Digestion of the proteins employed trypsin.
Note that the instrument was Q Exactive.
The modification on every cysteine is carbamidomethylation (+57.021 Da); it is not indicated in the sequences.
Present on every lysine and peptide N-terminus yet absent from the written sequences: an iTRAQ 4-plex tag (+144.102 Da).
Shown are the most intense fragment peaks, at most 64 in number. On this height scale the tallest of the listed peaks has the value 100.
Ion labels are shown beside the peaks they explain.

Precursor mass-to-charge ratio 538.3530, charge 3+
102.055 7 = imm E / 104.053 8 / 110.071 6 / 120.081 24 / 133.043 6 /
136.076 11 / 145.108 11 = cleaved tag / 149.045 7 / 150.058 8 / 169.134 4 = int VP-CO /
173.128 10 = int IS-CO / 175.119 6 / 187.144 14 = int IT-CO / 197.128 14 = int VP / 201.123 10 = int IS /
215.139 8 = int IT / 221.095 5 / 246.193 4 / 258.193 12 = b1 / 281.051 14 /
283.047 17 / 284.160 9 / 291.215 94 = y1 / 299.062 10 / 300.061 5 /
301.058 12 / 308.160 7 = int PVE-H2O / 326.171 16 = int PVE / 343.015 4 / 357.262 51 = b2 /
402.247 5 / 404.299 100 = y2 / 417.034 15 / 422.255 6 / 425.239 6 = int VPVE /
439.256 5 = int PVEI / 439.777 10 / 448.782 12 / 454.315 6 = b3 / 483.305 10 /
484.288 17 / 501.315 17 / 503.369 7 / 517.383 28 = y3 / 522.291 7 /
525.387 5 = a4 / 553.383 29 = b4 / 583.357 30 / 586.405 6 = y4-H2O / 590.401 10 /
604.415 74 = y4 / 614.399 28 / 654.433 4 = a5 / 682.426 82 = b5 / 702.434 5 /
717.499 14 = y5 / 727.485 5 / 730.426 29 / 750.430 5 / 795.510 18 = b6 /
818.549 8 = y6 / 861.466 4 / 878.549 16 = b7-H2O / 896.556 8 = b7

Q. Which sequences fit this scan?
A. IVPVEITISLLK
Probability: 99%

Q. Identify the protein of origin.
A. UMP-CMP kinase (Cmpk1, Q9DBP5), residues 62 to 73.

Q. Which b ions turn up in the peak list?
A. b1, b2, b3, b4, b5, b6 and b7.

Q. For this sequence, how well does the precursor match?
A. Taking 538.3546 as the calculated m/z, the error equals -2.9 ppm.

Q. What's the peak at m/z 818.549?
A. You are looking at y6 at m/z 818.549, which corresponds to the last 6 residues (TISLLK), charge 1+.